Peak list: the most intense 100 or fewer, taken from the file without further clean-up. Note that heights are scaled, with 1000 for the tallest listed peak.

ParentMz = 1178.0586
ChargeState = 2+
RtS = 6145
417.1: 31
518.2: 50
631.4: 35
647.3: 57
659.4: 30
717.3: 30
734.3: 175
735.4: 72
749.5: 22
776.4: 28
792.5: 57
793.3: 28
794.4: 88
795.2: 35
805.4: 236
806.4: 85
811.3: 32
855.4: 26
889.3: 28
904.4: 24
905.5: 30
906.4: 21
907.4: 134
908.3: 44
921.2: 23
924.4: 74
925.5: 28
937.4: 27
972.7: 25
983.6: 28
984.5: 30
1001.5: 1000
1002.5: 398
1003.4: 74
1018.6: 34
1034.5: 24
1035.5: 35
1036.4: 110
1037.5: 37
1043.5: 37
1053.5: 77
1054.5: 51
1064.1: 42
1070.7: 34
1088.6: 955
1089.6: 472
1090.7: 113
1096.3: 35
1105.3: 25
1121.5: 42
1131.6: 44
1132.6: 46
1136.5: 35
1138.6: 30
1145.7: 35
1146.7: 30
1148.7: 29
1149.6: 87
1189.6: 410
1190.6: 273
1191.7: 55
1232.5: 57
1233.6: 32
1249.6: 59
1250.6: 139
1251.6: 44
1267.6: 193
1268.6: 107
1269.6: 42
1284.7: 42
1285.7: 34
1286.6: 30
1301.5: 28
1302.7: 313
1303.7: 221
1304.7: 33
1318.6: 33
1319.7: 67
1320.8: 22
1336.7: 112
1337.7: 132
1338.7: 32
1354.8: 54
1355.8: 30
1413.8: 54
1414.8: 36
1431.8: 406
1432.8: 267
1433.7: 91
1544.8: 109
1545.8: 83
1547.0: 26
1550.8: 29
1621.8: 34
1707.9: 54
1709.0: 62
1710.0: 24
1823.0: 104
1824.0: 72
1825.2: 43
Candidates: {"DNFGVDYIELTSPVASEQSRQ": "99%"}
Mods: none
Formula: C101H155N27O38
Calculated monoisotopic mass: 2354.1026 Da
Error: +0.0 ppm
Matched intensity: 82%
Source protein: Homocitrate synthase, mitochondrial (lys4, Q9Y823)
Taxon: Schizosaccharomyces pombe
Measured neutral mass: 2354.103 Da
Stretches of unproven order: D1-V5, Q18-Q21
Assigned peaks:
- b4-NH3+, 417.1
- y4+, 518.2
- b6-NH3+, 631.4
- y5+, 647.3
- y6+, 734.3
- y6+ isotope, 735.4
- b7-NH3+, 794.4
- b7-NH3+ isotope, 795.2
- y7+, 805.4
- y7+ isotope, 806.4
- b7+, 811.3
- y8+, 904.4
- b8-NH3+, 907.4
- b8-NH3+ isotope, 908.3
- b8+, 924.4
- b8+ isotope, 925.5
- y9-NH3+, 984.5
- y9+, 1001.5
- y9+ isotope, 1002.5
- b9-H2O+, 1035.5
- b9-NH3+, 1036.4
- b9-NH3+ isotope, 1037.5
- b9+, 1053.5
- b9+ isotope, 1054.5
- y10+, 1088.6
- y10+ isotope, 1089.6
- a10+, 1138.6
- b10-NH3+, 1149.6
- y11+, 1189.6
- y11+ isotope, 1190.6
- b11-H2O+, 1249.6
- b11-NH3+, 1250.6
- b11-NH3+ isotope, 1251.6
- b11+, 1267.6
- b11+ isotope, 1268.6
- y12-H2O+, 1284.7
- y12+, 1302.7
- y12+ isotope, 1303.7
- b12-H2O+, 1336.7
- b12-NH3+, 1337.7
- b12-NH3+ isotope, 1338.7
- b12+, 1354.8
- b12+ isotope, 1355.8
- y13-H2O+, 1413.8
- y13+, 1431.8
- y13+ isotope, 1432.8
- y14+, 1544.8
- y14+ isotope, 1545.8
- b14+, 1550.8
- b15+, 1621.8
- y15+, 1707.9
- y15+ isotope, 1709.0
- y16+, 1823.0
- y16+ isotope, 1824.0

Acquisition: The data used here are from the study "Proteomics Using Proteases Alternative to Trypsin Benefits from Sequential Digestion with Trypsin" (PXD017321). Organism of origin: Schizosaccharomyces pombe OY26. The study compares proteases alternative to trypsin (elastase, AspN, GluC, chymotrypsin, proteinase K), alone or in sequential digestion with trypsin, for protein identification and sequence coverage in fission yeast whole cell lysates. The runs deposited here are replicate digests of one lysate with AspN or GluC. Digested with Asp-N. Instrument: LTQ Orbitrap Elite, CID. MS2 resolution: low (0.5 m/z tolerance).